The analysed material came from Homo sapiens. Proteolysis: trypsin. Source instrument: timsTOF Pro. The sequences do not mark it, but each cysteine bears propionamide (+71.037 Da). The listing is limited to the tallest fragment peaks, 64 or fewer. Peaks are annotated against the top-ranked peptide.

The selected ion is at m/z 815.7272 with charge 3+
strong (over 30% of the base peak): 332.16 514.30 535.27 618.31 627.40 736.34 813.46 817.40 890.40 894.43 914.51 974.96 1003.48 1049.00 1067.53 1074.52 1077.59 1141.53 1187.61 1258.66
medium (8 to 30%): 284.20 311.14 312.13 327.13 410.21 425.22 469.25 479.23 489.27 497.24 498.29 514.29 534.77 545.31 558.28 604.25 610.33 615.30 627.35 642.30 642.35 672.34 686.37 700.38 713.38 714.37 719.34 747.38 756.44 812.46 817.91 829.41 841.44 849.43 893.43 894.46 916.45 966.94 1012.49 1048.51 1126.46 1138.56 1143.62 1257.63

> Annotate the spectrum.
y(5)+ (642.35), y(6)+ +A (713.38), y(7)+ +Q (841.44), y(9)+ +PE (1067.53), y(10)+ +A (1138.56), y(13)++ +IQN (747.38), y(15)++ +YE (893.43), y(16)++ +Y (974.96), y(17)++ +F (1048.51), y(19)++ +SV (1141.53), b(4)+ (497.24), b(3)-H2O+ (332.16), b(4)-H2O+ (479.23), b(5)-H2O+ (642.30), y(17)++ 13C (1049.00)

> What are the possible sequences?
YSVFYYEIQNAPEQACHLAK
Assignment confidence: 99%

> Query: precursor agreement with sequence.
Using the theoretical m/z of 815.7230, one obtains an error of +5.2 ppm.

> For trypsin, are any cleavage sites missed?
None present.

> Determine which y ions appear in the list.
y5, y6, y7, y9, y10, y13, y15, y16, y17 and y19.

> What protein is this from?
14-3-3 protein gamma (YWHAG, P61981), residues 179 to 198.